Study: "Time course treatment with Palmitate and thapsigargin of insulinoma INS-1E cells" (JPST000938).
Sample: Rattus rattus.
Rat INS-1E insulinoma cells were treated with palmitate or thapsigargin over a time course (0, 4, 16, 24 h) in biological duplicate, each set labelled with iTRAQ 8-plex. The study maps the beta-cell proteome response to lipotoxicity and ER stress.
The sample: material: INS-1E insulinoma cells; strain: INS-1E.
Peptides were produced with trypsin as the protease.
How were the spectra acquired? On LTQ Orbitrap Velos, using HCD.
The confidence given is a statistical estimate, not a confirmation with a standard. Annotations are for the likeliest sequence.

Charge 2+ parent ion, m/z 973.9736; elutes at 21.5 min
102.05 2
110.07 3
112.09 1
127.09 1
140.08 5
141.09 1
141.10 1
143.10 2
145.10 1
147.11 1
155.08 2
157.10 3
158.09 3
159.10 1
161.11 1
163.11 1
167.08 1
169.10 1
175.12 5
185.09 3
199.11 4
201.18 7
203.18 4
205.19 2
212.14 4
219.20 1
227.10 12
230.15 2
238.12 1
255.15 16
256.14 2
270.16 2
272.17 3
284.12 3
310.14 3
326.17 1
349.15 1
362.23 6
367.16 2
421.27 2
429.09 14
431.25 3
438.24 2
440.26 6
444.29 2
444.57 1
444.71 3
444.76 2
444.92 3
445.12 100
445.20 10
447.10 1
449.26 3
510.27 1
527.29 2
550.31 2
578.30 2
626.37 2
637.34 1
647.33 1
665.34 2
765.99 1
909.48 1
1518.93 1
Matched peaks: 102.05 immonium E, 112.09 immonium R-NH3, 158.09 y1-NH3, 175.12 y1, 255.15 y2-NH3, 272.17 y2, 284.12 internal GPE, 326.17 internal PEV, 362.23 b1, 421.27 a2, 431.25 b2-H2O, 440.26 y4, 449.26 b2, 510.27 y5-NH3, 527.29 y5, 550.31 a3, 578.30 b3, 626.37 y6, 637.34 a4, 647.33 b4-H2O, 665.34 b4, 909.48 y9
Candidate: (itraq8)-GSESPEM(ox)GPEVSPAPR
Est. probability: 0.99
Mods: an iTRAQ 8-plex tag on the N-terminus and oxidation on M7
Calculated monoisotopic mass: 1945.9358 Da
Precursor error: -1.6 ppm
Bonds covered: 10 of 15
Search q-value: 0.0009
Order taken from the database: P5-M7, G8-E10, P13-A14